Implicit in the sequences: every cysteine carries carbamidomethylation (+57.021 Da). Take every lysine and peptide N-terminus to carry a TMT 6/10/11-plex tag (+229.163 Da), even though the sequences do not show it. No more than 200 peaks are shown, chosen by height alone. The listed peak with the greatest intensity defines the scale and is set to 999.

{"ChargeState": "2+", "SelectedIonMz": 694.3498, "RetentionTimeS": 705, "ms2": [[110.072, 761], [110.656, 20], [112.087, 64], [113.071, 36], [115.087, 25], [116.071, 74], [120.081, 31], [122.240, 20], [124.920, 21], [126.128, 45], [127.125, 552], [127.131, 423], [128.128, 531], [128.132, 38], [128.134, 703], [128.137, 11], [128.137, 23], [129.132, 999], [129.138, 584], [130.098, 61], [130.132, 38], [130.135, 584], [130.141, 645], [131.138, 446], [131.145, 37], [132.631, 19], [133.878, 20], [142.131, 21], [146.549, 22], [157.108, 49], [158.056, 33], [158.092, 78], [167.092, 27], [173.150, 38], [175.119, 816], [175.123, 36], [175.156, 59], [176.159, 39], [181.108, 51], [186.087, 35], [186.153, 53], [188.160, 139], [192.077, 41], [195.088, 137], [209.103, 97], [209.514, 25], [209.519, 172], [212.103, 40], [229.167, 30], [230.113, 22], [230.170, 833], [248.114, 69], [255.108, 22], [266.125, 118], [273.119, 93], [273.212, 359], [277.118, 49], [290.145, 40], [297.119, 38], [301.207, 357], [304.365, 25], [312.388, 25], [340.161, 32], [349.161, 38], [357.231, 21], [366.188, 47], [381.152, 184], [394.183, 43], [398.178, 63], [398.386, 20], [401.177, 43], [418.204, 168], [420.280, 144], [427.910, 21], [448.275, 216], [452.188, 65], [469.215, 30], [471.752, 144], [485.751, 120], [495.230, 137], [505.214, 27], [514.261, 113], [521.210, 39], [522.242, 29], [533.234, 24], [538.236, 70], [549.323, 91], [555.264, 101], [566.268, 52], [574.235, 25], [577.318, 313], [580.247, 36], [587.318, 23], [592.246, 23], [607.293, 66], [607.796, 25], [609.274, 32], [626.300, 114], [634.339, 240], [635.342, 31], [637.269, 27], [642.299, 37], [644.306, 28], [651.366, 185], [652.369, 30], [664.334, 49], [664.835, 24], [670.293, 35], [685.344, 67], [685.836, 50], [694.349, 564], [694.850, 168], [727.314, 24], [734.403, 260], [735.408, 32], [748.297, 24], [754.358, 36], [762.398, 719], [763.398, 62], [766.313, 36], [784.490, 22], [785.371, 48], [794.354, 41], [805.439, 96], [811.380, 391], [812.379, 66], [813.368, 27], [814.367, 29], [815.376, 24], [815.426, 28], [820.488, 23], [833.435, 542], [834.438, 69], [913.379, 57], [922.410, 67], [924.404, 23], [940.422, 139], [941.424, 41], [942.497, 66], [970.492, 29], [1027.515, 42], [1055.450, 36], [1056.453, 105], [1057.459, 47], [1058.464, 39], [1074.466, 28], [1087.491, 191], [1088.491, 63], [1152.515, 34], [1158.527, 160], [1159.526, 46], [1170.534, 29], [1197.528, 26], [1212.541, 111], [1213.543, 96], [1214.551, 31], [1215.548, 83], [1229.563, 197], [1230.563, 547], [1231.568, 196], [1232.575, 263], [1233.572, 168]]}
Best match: AFEGQAHGADR
P(correct): 99%
Formula: C56[13C]4H91N18[15N]O19 | Theoretical neutral mass: 1386.6843 Da | Mass error: +0.5 ppm | Backbone bonds with an ion: 10 of 10 | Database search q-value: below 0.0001 | Precursor neutral mass: 1386.685 Da | Order not fixed by the main ion series: none
Annotation: y1 (175.119), y2 (290.145), y4 (418.204), y5 (555.264), y6 (626.300), y7 (754.358), y8 (811.380), y9 (940.422), y10 (1087.491), b1 (301.207), b2 (448.275), b3 (577.318), b4 (634.339), b5 (762.398), b6 (833.435), b7 (970.492), b7^2 (485.751), b8 (1027.515), b8^2 (514.261), b10^2 (607.293), y1-H2O (157.108), y1-NH3 (158.092), y2-NH3 (273.119), y4-NH3 (401.177), y5-NH3 (538.236), y6-NH3 (609.274), y8-NH3 (794.354), y9-H2O (922.410), b6-H2O (815.426), a1 (273.212), a2 (420.280), a3 (549.323), a5 (734.403), a6 (805.439), a7 (942.497), prec-H2O^2 (685.344), prec-NH3^2 (685.836), prec^2 (694.349), int HG-CO (167.092), int AH-CO (181.108), int GQ (186.087), int HG (195.088), int AH (209.103), int AHG (266.125), int FE (277.118), int HGAD (381.152), int GQAH (394.183), imm(H) (110.072), imm(R-NH3) (112.087), imm(F) (120.081), cleaved tag (230.170), reporter ion (126.128), reporter ion (127.125), reporter ion (127.131), reporter ion (128.128), reporter ion (128.132), reporter ion (128.134), reporter ion (128.137), reporter ion (128.137), reporter ion (129.132), reporter ion (129.138), reporter ion (130.132), reporter ion (130.135), reporter ion (130.141), reporter ion (131.138), reporter ion (131.145), b10^2 13C (607.796), b4 13C (635.342), prec^2 13C (694.850), a5 13C (735.408), b5 13C (763.398), y8 13C (812.379), b6 13C (834.438), y9 13C (941.424), y10 13C (1088.491)

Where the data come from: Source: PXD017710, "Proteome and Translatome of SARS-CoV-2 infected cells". Sample species: Homo sapiens. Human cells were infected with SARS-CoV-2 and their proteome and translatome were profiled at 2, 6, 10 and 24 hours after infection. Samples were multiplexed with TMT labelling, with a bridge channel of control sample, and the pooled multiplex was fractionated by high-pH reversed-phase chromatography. Experimental condition: run type: fraction series; material: cells; fraction: 2. Proteins were proteolysed with trypsin. Mass spectrometer Q Exactive HF, fragmentation HCD.